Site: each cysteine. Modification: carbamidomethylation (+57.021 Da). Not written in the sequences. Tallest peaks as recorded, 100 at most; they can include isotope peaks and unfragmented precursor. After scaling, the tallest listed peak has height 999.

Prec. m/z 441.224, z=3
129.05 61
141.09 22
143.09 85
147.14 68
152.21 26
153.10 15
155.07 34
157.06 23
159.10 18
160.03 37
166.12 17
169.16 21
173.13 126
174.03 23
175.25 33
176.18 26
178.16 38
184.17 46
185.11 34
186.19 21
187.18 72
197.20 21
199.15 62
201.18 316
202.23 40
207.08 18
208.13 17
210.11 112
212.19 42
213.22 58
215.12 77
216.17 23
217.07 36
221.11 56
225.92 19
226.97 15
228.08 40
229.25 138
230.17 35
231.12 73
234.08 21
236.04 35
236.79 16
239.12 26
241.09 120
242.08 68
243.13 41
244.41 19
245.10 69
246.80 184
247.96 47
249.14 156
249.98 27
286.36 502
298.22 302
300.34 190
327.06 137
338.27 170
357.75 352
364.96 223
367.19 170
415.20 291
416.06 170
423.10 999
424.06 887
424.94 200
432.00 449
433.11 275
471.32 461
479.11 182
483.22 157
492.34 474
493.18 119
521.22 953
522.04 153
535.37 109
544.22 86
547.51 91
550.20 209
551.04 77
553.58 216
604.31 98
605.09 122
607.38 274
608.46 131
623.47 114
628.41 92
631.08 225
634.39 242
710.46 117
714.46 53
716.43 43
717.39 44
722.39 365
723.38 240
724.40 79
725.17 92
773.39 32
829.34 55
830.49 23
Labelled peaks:
y1: 147.14
a2: 215.12
y6^2+: 357.75
y7^2+: 415.20
y10^2+: 605.09
y6: 714.46
y7: 829.34
y7 isotope: 830.49
Likeliest peptide: LEHIDHLEGMK
Confidence: 85%
PTMs: none
Formula: C57H92N16O18S
Calculated mass: 1320.6496 Da
Matched intensity: 7%
Protein: High-affinity potassium transport protein (TRK1, P12685)
Residues: 1177-1187
Species: Saccharomyces cerevisiae
Residues the ladder does not order: E2-I4, H6-M10

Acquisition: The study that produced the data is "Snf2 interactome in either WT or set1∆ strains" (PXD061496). Taxonomy: Saccharomyces cerevisiae. The study asks whether the histone H3K4 methyltransferase complex SET1C/COMPASS interacts with and methylates the SWI/SNF remodeler subunit Snf2 in vivo. GFP-tagged Snf2 was affinity-purified with GFP nanobodies from wild-type and set1 deletion yeast strains (three biological replicates each, plus untagged controls), and co-purifying proteins and modifications were identified by LC-MS/MS. Conditions of this sample: material: Snf2-GFP affinity purification; extract: GFP nanobody pull-down, in-gel trypsin digest. Digested with trypsin. Measurements were performed with Orbitrap Fusion as the instrument. Fragments were measured at unit resolution, so match them within 0.5 m/z.